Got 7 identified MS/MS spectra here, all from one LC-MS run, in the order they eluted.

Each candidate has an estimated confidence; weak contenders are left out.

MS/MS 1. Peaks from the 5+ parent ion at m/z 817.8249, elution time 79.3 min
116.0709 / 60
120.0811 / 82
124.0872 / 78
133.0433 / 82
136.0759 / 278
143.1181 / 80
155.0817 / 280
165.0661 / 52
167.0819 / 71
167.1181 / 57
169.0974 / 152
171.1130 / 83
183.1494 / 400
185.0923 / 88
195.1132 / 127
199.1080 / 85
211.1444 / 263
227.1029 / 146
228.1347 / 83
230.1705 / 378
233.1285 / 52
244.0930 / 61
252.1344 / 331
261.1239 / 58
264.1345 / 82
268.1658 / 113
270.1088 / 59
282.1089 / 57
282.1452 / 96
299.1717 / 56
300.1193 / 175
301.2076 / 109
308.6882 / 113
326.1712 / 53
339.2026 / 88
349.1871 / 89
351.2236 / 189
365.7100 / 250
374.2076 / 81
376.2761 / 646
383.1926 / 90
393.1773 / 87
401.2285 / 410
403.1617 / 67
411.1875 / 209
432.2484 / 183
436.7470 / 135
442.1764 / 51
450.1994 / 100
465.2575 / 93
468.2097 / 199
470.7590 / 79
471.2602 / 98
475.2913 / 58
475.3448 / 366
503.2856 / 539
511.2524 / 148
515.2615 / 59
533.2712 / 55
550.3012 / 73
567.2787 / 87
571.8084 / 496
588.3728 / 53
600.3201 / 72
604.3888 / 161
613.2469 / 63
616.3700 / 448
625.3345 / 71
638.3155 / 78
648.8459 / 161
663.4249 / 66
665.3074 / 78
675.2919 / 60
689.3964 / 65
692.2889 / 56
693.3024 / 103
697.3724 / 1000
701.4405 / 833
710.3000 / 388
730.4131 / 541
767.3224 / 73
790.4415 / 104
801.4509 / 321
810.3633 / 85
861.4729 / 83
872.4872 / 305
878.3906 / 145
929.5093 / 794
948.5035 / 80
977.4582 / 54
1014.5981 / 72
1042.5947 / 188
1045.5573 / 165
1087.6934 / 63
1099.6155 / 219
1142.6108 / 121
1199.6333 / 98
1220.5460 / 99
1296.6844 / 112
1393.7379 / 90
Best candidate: [TMT6plex]-AMAINAAGIGPPSEPSDPAVAGDPIYPPGPPSC[Carbamidomethyl]PEVK[TMT6plex]
Est. probability: 0.99
Alternative assignments: none found
Chemical formula: C176[13C]8H288N42[15N]2O56S2 | Backbone bonds with an ion: 21 of 36 | Measured neutral mass: 4084.088 Da | Order taken from the database: P11-Y26
Ions assigned: 376.28 y1, 475.34 y2, 604.39 y3, 701.44 y4, 351.22 y4++, 861.47 y5, 948.50 y6, 1045.56 y7, 1142.61 y8, 571.81 y8++, 1199.63 y9, 600.32 y9++, 1296.68 y10, 648.85 y10++, 1393.74 y11, 697.37 y11++, 301.21 b1, 432.25 b2, 503.29 b3, 616.37 b4, 730.41 b5, 801.45 b6, 872.49 b7, 929.51 b8, 1042.59 b9, 1099.62 b10, 475.29 a3, 588.37 a4, 1014.60 a9, 143.12 int(GI-CO), 155.08 int(GP), 167.08 int(PS-H2O), 167.12 int(PP-CO), 169.10 int(PA), 171.11 int(GI), 183.15 int(PI-CO), 185.09 int(PS), 195.11 int(PP), 199.11 int(EP-CO), 211.14 int(PI), 227.10 int(EP), 228.13 int(IN), 233.13 int(YP-CO), 244.09 int(AGD), 252.13 int(GPP), 261.12 int(YP), 264.13 int(PPS-H2O), 268.17 int(IGP), 270.11 int(GDP), 282.11 int(PSD-H2O), 282.15 int(PPS), 299.17 int(AIN), 300.12 int(PSD), 326.17 int(DPI), 339.20 int(PAVA), 349.19 int(PPGP), 374.21 int(PIY), 383.19 int(DPAV), 411.19 int(PPSE), 442.18 int(PPSC[Carbamidomethyl]), 468.21 int(PSDPA), 471.26 int(PIYP), 511.25 int(PAVAGD), 533.27 int(PPGPPS), 567.28 int(PSDPAV), 613.25 int(PSEPSD), 625.33 int(PIYPPG), 133.04 imm C(cam), 136.08 imm Y, 230.17 tag ion

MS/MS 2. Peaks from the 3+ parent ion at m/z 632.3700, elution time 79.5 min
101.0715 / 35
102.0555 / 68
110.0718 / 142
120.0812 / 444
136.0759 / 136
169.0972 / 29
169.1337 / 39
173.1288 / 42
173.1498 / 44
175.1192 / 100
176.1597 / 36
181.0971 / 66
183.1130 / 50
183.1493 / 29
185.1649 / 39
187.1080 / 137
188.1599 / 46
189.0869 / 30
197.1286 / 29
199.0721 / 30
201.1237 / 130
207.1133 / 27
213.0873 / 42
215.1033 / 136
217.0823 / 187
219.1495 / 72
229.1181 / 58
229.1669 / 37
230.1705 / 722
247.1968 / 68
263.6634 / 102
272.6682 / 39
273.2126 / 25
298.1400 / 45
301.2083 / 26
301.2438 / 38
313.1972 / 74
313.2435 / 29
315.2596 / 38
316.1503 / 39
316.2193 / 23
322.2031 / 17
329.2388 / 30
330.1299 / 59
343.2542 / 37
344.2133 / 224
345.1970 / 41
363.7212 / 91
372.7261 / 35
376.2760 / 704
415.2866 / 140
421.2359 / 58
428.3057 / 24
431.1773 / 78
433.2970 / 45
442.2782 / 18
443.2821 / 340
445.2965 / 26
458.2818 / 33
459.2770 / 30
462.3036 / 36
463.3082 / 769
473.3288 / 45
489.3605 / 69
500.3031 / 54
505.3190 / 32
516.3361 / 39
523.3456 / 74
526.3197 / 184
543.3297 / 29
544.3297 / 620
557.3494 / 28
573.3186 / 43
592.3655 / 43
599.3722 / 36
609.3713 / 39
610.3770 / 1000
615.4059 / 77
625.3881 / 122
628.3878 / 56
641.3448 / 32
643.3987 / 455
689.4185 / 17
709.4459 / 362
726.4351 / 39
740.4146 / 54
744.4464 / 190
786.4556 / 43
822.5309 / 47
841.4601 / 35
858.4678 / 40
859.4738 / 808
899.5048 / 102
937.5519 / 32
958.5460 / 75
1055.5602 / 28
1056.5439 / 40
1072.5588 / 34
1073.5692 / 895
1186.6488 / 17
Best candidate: [TMT6plex]-NVTVTDVDIVFSK[TMT6plex]
Est. probability: 0.99
Alternative assignments: none found
Chemical formula: C80[13C]8H145N17[15N]2O26 | Backbone bonds with an ion: 12 of 12 | Measured neutral mass: 1894.088 Da | Order taken from the database: none
Ions assigned: 376.28 y1, 463.31 y2, 610.38 y3, 709.45 y4, 822.53 y5, 937.55 y6, 344.21 b1, 443.28 b2, 544.33 b3, 643.40 b4, 744.45 b5, 859.47 b6, 958.55 b7, 1073.57 b8, 1186.65 b9, 445.30 y2-H2O, 592.37 y3-H2O, 526.32 b3-H2O, 625.39 b4-H2O, 726.44 b5-H2O, 841.46 b6-H2O, 1055.56 b8-H2O, 1056.54 b8-NH3, 316.22 a1, 415.29 a2, 516.34 a3, 615.41 a4, 173.13 int(VT-CO), 183.11 int(VT-H2O), 187.11 int(DV-CO), 189.09 int(TD-CO), 199.07 int(TD-H2O), 201.12 int(VT), 215.10 int(DV), 217.08 int(TD), 229.12 int(DI), 298.14 int(VTD-H2O), 316.15 int(VTD), 330.13 int(DVD), 431.18 int(TDVD), 120.08 imm F, 230.17 tag ion

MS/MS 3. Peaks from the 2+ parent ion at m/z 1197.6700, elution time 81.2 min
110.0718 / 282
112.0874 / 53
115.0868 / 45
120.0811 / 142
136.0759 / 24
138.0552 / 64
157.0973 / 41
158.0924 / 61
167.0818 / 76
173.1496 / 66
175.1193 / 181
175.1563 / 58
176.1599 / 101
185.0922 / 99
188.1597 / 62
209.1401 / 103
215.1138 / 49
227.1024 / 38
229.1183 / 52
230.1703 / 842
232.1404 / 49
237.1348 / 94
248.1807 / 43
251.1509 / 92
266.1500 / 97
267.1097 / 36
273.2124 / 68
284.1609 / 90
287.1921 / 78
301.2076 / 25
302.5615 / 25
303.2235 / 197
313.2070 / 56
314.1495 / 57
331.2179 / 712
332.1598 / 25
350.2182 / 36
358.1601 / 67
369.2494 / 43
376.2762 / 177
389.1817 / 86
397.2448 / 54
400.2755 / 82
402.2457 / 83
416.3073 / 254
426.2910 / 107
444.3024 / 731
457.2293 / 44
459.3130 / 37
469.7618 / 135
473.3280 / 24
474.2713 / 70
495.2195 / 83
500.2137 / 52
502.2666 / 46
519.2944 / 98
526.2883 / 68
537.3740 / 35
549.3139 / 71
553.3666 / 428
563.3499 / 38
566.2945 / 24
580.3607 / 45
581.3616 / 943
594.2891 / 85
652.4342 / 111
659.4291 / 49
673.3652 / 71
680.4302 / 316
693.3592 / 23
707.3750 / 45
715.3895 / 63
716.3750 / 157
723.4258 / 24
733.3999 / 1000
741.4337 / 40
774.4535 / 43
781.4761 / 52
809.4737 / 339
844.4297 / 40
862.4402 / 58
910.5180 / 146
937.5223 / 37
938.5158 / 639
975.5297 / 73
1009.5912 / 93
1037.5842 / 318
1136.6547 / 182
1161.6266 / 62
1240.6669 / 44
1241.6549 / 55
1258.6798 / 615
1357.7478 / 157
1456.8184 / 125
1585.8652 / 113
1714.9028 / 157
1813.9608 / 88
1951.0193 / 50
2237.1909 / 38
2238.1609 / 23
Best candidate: [TMT6plex]-TLHVEEVVPSVIEPSFGLGR
Est. probability: 0.99
Alternative assignments: none found
Chemical formula: C106[13C]4H177N26[15N]O32 | Backbone bonds with an ion: 16 of 19 | Measured neutral mass: 2393.325 Da | Order taken from the database: S10-V11, P14-S15, G17-L18
Ions assigned: 175.12 y1, 232.14 y2, 402.25 y4, 549.31 y5, 733.40 y7, 862.44 y8, 975.53 y9, 1161.63 y11, 1258.68 y12, 1357.75 y13, 1456.82 y14, 1585.87 y15, 1714.90 y16, 1813.96 y17, 1951.02 y18, 331.22 b1, 444.30 b2, 581.36 b3, 680.43 b4, 809.47 b5, 938.52 b6, 1037.58 b7, 1136.65 b8, 158.09 y1-NH3, 215.11 y2-NH3, 715.39 y7-H2O, 716.38 y7-NH3, 844.43 y8-H2O, 1240.67 y12-H2O, 1241.65 y12-NH3, 426.29 b2-H2O, 563.35 b3-H2O, 303.22 a1, 416.31 a2, 553.37 a3, 652.43 a4, 781.48 a5, 910.52 a6, 1009.59 a7, 157.10 int(PS-CO), 167.08 int(PS-H2O), 185.09 int(PS), 209.14 int(HV-CO), 227.10 int(EP), 229.12 int(VE), 237.13 int(HV), 251.15 int(LH), 266.15 int(VPS-H2O), 284.16 int(VPS), 314.15 int(PSF-H2O), 332.16 int(PSF), 350.22 int(LHV), 358.16 int(VEE), 389.18 int(PSFG), 397.24 int(PSVI), 457.23 int(VEEV), 495.22 int(HVEE), 502.27 int(PSFGL), 526.29 int(PSVIE), 110.07 imm H, 112.09 imm R-NH3, 120.08 imm F, 230.17 tag ion

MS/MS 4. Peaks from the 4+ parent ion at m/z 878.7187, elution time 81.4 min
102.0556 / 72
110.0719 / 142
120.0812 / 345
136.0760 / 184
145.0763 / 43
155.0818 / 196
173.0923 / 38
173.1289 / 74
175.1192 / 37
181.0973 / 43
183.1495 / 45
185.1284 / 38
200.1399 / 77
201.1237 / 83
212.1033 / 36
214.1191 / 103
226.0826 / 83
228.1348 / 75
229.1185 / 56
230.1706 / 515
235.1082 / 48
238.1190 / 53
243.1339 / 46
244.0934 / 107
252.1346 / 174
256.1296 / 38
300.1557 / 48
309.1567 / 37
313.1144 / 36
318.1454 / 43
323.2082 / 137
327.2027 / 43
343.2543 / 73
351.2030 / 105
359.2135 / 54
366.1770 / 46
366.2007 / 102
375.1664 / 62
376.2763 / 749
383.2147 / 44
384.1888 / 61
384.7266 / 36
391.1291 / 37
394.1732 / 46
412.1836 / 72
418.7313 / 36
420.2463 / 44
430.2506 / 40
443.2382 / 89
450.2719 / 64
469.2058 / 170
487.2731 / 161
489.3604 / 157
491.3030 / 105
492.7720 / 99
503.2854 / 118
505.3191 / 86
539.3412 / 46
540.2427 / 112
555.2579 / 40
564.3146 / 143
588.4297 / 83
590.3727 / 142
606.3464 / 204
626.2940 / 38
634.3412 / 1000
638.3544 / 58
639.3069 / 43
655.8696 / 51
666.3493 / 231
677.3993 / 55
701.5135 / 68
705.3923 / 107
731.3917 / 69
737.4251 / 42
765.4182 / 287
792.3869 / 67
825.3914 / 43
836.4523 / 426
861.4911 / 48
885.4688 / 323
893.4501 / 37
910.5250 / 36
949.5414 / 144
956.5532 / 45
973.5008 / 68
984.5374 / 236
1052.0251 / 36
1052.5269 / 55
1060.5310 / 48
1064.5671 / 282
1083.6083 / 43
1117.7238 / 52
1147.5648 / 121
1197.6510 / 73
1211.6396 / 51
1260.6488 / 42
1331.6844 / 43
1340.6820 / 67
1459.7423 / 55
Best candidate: [TMT6plex]-EAGFPPGVVNIVPGYGPTAGAAISSHMDVDK[TMT6plex]
Est. probability: 0.99
Alternative assignments: none found
Chemical formula: C152[13C]8H249N37[15N]2O47S | Backbone bonds with an ion: 20 of 30 | Measured neutral mass: 3510.846 Da | Order taken from the database: P6-G7, I11-V12, P13-Y15, G16-A19, G20-A21, H26-D28
Ions assigned: 376.28 y1, 491.30 y2, 590.37 y3, 973.50 y6, 1060.53 y7, 1147.56 y8, 1260.65 y9, 1331.68 y10, 666.35 y10++, 1459.74 y12, 893.45 y16++, 1052.03 y19++, 359.21 b1, 430.25 b2, 487.27 b3, 634.34 b4, 731.39 b5, 885.47 b7, 984.54 b8, 1083.61 b9, 1197.65 b10, 606.35 a4, 155.08 int(PG), 173.09 int(TA), 173.13 int(IS-CO), 185.13 int(AI), 200.14 int(NI-CO), 201.12 int(IS), 214.12 int(VN), 228.13 int(NI), 238.12 int(GPT-H2O), 252.13 int(PPG), 256.13 int(GPT), 318.15 int(PGY), 327.20 int(VNI), 351.20 int(PPGV), 375.17 int(PGYG), 450.27 int(PPGVV), 564.31 int(PPGVVN), 102.06 imm E, 110.07 imm H, 120.08 imm F, 136.08 imm Y, 230.17 tag ion, 1052.53 y19++ M+1

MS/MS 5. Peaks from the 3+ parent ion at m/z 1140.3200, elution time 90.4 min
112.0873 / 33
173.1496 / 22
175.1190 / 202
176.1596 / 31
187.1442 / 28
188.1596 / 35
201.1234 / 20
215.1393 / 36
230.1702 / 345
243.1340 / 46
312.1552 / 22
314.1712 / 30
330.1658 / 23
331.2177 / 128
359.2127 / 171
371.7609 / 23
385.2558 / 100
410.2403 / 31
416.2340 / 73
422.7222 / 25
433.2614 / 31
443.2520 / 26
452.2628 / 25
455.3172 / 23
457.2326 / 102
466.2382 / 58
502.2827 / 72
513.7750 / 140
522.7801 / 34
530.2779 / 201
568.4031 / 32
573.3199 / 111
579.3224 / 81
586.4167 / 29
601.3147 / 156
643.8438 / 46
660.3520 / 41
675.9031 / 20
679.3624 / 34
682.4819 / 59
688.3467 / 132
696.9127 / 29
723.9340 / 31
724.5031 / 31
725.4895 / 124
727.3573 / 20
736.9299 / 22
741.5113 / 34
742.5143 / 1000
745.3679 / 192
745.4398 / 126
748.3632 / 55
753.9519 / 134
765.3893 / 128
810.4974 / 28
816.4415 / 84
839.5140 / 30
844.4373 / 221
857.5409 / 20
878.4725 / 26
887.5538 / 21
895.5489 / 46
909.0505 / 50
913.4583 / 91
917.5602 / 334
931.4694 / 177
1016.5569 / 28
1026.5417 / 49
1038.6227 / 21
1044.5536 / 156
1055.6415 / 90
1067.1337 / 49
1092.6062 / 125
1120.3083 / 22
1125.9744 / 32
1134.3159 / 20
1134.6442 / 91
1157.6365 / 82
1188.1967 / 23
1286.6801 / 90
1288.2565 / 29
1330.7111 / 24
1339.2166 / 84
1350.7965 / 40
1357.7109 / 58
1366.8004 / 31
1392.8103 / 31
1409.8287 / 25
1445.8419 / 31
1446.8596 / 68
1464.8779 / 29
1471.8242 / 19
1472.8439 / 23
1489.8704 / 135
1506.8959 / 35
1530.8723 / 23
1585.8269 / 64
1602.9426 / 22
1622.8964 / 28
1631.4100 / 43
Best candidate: [TMT6plex]-EGNASGVSLLEALDTILPPTRPTDK[TMT6plex]PLR
Est. probability: 0.99
Alternative assignments: none found
Chemical formula: C145[13C]8H258N38[15N]2O47 | Backbone bonds with an ion: 20 of 27 | Measured neutral mass: 3417.938 Da | Order taken from the database: L13-D14, T15-I16, P18-R21, P22-T23, P26-L27
Ions assigned: 175.12 y1, 385.26 y3, 742.51 y4, 371.76 y4++, 857.54 y5, 1055.64 y7, 1506.90 y11, 753.95 y11++, 810.50 y12++, 917.56 y14++, 1067.13 y17++, 1188.20 y19++, 1288.26 y21++, 1530.87 y27++, 359.21 b1, 416.23 b2, 530.28 b3, 601.31 b4, 688.35 b5, 745.37 b6, 844.44 b7, 931.47 b8, 1044.55 b9, 1157.64 b10, 1286.68 b11, 1357.71 b12, 1585.83 b14, 1339.22 b24++, 724.50 y4-H2O, 725.49 y4-NH3, 1038.62 y7-NH3, 1392.81 y10-NH3, 696.91 y10-NH3++, 1489.87 y11-NH3, 745.44 y11-NH3++, 1602.94 y12-NH3, 909.05 y14-NH3++, 727.36 b6-H2O, 913.46 b8-H2O, 1026.54 b9-H2O, 1330.71 b24-NH3++, 331.22 a1, 502.28 a3, 573.32 a4, 660.35 a5, 816.44 a7, 1016.56 a9, 1134.32 parent-H2O+++, 1134.64 parent-NH3+++, 187.14 int(TI-CO), 201.12 int(SL), 215.14 int(TI), 243.13 int(LE), 312.16 int(LDT-H2O), 314.17 int(LEA), 330.17 int(LDT), 443.25 int(SLLE), 452.26 int(PPTR), 455.32 int(K[TMT6plex]P), 568.40 int(K[TMT6plex]PL), 112.09 imm R-NH3, 230.17 tag ion

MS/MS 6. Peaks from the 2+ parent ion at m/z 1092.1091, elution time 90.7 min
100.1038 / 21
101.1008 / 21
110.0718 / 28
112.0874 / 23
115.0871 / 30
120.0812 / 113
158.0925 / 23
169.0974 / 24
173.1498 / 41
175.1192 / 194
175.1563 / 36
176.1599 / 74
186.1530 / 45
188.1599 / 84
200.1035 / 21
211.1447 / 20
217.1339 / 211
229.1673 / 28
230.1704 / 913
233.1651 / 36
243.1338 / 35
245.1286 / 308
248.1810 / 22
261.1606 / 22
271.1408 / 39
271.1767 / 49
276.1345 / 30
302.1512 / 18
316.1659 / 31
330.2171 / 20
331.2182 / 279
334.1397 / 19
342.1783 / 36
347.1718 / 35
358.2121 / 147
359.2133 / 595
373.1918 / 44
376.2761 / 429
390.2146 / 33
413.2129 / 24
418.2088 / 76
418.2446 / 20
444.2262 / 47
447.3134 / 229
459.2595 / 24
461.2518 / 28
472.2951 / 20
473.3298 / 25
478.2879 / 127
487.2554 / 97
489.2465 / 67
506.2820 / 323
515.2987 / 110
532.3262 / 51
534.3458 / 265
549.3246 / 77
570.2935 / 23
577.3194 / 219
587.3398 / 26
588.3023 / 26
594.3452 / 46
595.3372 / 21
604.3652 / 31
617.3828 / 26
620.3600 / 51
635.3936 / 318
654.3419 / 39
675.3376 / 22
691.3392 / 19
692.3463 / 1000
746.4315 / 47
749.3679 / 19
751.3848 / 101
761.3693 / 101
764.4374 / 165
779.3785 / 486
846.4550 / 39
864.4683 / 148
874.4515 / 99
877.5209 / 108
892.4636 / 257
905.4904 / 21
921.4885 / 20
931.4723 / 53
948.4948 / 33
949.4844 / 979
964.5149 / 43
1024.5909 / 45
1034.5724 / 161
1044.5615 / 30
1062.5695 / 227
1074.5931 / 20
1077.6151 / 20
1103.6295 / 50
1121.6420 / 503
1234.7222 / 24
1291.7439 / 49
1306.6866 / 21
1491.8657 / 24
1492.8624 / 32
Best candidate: [TMT6plex]-EFADSLGIPFLETSAK[TMT6plex]
Est. probability: 0.99
Alternative assignments: none found
Chemical formula: C95[13C]8H161N19[15N]2O30 | Backbone bonds with an ion: 15 of 15 | Measured neutral mass: 2182.204 Da | Order taken from the database: none
Ions assigned: 376.28 y1, 447.31 y2, 534.35 y3, 635.39 y4, 764.44 y5, 877.52 y6, 1024.59 y7, 1121.64 y8, 1234.72 y9, 1291.74 y10, 1491.87 y12, 746.43 y12++, 359.21 b1, 506.28 b2, 577.32 b3, 692.35 b4, 779.38 b5, 892.46 b6, 949.48 b7, 1062.57 b8, 1306.69 b10, 617.38 y4-H2O, 1103.63 y8-H2O, 761.37 b5-H2O, 874.45 b6-H2O, 931.47 b7-H2O, 1044.56 b8-H2O, 331.22 a1, 478.29 a2, 549.32 a3, 751.38 a5, 864.47 a6, 921.49 a7, 1034.57 a8, 211.14 int(IP), 217.13 int(PF-CO), 233.17 int(FL-CO), 243.13 int(LE), 245.13 int(PF), 261.16 int(FL), 334.14 int(FAD), 358.21 int(IPF), 487.26 int(PFLE), 588.30 int(PFLET), 675.34 int(PFLETS), 120.08 imm F, 230.17 tag ion, 1492.86 y12 M+1

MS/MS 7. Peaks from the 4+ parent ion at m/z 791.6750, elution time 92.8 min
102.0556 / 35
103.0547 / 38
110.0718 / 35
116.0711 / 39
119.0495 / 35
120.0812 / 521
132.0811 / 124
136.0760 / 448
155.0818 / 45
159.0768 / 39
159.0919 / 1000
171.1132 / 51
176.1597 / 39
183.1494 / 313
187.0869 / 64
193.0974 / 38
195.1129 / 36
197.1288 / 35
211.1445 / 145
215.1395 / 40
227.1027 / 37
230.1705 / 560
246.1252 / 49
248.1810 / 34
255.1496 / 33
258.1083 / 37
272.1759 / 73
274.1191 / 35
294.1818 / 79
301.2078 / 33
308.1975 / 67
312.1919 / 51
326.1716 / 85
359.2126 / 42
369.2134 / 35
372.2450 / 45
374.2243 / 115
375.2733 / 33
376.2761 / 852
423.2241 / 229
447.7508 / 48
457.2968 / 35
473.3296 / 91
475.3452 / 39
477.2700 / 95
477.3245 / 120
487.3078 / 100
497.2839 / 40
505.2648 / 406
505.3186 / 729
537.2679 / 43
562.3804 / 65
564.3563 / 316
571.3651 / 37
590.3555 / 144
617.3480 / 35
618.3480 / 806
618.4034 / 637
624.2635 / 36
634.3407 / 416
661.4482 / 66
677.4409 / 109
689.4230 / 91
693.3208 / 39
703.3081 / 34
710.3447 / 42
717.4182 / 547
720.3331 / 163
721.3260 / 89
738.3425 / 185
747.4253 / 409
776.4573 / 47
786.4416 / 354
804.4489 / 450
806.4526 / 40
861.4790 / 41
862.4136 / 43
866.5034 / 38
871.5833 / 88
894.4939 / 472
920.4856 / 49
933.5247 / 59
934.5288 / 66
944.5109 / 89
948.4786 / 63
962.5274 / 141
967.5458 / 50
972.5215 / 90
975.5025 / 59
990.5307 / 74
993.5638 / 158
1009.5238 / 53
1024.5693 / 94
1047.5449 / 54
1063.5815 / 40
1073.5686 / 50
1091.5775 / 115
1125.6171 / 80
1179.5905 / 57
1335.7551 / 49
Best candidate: [TMT6plex]-GSMLVSWTPPLDNGGSPITGYWLEK[TMT6plex]
Est. probability: 0.99
Alternative assignments: none found
Chemical formula: C140[13C]8H225N31[15N]2O41S | Backbone bonds with an ion: 14 of 24 | Measured neutral mass: 3162.671 Da | Order taken from the database: G1-S2, P9-S16, P17-I18, Y21-W22
Ions assigned: 376.28 y1, 505.32 y2, 618.40 y3, 967.55 y5, 1024.57 y6, 1125.62 y7, 1335.76 y9, 374.22 b2, 505.26 b3, 618.35 b4, 717.42 b5, 804.45 b6, 990.53 b7, 1091.58 b8, 487.31 y2-H2O, 786.44 b6-H2O, 972.52 b7-H2O, 1073.57 b8-H2O, 477.27 a3, 590.36 a4, 689.42 a5, 776.46 a6, 1063.58 a8, 159.08 int(TG), 183.15 int(PL-CO), 195.11 int(PP), 197.13 int(IT-H2O), 211.14 int(PL), 215.14 int(IT), 246.13 int(SW-CO), 274.12 int(SW), 294.18 int(PIT-H2O), 308.20 int(PPL), 312.19 int(PIT), 326.17 int(PLD), 369.21 int(PITG), 423.22 int(PPLD), 537.27 int(PPLDN), 102.06 imm E, 136.08 imm Y, 159.09 imm W, 230.17 tag ion
Probable second peptide in the scan: [TMT6plex]-AAFDIFVLGAEDGC[Carbamidomethyl]ISTK[TMT6plex] (3+), giving 372.25 b2, 477.32 y2, 564.36 y3, 634.34 b4, 677.44 y4, 747.43 b5, 894.49 b6, 993.56 b7, 1009.52 y7

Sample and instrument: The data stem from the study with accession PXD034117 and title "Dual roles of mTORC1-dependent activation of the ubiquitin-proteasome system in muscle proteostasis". The sample is from Mus musculus. Experimental condition: material: skeletal muscle. The protease used was trypsin. Spectra from Q Exactive HF.